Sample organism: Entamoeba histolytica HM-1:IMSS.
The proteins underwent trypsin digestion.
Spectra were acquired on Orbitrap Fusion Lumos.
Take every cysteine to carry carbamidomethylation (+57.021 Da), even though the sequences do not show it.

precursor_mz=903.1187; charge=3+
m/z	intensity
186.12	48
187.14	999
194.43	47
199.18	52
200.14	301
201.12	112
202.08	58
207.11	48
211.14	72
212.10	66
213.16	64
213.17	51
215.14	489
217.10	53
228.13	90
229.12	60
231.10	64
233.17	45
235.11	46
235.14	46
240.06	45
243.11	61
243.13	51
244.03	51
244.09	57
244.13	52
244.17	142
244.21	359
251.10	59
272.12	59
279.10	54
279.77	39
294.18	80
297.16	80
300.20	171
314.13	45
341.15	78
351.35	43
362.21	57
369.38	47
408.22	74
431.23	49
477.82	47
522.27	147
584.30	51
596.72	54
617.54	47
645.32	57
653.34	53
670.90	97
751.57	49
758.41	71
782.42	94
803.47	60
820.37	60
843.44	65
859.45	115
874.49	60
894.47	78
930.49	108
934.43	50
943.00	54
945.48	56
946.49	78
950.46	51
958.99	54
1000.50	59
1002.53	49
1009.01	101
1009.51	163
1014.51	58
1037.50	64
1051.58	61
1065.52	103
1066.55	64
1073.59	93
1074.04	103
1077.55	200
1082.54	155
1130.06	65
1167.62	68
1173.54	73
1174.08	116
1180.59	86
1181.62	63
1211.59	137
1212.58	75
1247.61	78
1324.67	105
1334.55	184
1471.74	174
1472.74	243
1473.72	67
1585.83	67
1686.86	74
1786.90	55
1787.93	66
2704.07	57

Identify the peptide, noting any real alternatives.
TLFSNGATETTIFIEHYFINNFK 99%

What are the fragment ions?
294.18 [y2 +FK], 408.22 [y3 +N], 522.27 [y4 +N], 782.42 [y6 +FI], 945.48 [y7 +Y], 1082.54 [y8 +H], 1211.59 [y9 +E], 1324.67 [y10 +I], 1471.74 [y11 +F], 843.44 [y13(2+) +TI], 1786.90 [y14 +T], 1009.01 [y16(2+) +TE], 1130.06 [y19(2+) +NGA], 215.14 [b2 +TL], 362.21 [b3 +F], 1065.52 [y8-NH3], 1000.50 [y16-NH3(2+)], 431.23 [b4-H2O], 187.14 [a2], 243.11 [internal-NGA], 1009.51 [y16(2+) iso1], 1472.74 [y11 iso1]

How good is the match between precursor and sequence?
The theoretical m/z is 903.1183, which gives an error of +0.5 ppm.

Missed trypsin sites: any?
Missed cleavages: none.

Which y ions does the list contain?
y2, y3, y4, y6, y7, y8, y9, y10, y11, y13, y14, y16 and y19.